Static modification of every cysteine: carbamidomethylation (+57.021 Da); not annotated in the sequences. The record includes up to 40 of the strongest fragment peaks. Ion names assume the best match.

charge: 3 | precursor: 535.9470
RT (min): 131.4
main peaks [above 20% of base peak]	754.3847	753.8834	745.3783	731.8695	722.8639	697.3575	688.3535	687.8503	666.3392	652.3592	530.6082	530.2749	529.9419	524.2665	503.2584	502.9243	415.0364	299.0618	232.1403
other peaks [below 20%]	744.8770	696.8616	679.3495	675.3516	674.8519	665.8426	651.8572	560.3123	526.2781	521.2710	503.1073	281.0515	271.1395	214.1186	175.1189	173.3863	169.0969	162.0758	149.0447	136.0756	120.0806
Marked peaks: -
Suggested sequence: unassigned
Neutral mass: 1604.819 Da

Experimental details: Enzyme used for proteolysis: trypsin. How were the spectra acquired? On Orbitrap Fusion, using HCD.